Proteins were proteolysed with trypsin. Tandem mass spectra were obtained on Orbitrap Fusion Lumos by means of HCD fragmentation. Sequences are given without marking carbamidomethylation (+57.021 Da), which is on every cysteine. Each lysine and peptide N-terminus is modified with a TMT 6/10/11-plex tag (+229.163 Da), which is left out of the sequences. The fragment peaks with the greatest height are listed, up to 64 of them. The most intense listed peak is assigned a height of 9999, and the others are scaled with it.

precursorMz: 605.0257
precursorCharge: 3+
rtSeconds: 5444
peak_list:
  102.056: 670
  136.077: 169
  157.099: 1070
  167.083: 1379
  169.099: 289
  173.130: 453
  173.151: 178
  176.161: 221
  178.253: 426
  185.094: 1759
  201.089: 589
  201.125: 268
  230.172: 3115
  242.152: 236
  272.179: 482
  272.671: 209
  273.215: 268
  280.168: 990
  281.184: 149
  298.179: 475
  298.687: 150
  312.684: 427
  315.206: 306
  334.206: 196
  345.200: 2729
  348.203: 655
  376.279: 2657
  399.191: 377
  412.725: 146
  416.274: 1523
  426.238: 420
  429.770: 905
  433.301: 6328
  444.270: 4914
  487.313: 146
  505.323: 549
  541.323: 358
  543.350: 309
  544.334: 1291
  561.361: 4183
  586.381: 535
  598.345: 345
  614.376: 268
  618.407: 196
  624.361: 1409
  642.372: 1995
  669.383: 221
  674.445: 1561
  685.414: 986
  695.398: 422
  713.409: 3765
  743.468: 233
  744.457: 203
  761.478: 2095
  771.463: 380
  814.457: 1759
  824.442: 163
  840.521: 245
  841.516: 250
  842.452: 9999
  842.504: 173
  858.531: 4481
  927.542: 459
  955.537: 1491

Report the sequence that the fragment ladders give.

From precursor m/z 605.0257 and charge 3+, the neutral mass comes to 1812.055 Da.

Take water plus a proton (19.018) as the start and read the y series from the C-terminus:
y1 376.279: +357.261 = K(+229.16)
y2 433.301: +57.022 = G
y3 561.361: +128.060 = Q
y4 674.445: +113.084 = L/I
y5 761.478: +87.033 = S
y6 858.531: +97.053 = P
Difference between MH+ and the last y ion: 954.53 = an unresolved gap

b ions read from the N-terminal end; the starting point is a proton (1.007):
b1 345.200: +344.193 = D with the terminal +229.16
b2 444.270: +99.070 = V
b3 541.323: +97.053 = P
b4 642.372: +101.049 = T
b5 713.409: +71.037 = A
b6 842.452: +129.043 = E
b7 955.537: +113.085 = L/I

The matching peptide is DVPTAEIPSLQGK; 1812.040 Da is its calculated mass. These steps cannot tell L from I.

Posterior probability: 0.99
Matched peaks:
imm E 102.056
internal-PS-CO 157.099
internal-PS-H2O 167.083
internal-SL-CO 173.130
internal-PS 185.094
internal-AE 201.089
internal-SL 201.125
tag ion 230.172
internal-LQ 242.152
y3-NH3++ 272.671
internal-VPT-H2O 280.168
y3++ 281.184
internal-VPT 298.179
b1 345.200
y1 376.279
internal-PTAE 399.191
a2 416.274
internal-PSLQ 426.238
y6++ 429.770
y2 433.301
b2 444.270
b3 541.323
y3-H2O 543.350
y3-NH3 544.334
y3 561.361
a4 614.376
b4-H2O 624.361
b4 642.372
y4 674.445
a5 685.414
b5-H2O 695.398
b5 713.409
y5-H2O 743.468
y5-NH3 744.457
y5 761.478
a6 814.457
b6-H2O 824.442
y6-H2O 840.521
b6 842.452
y6 858.531
a7 927.542
b7 955.537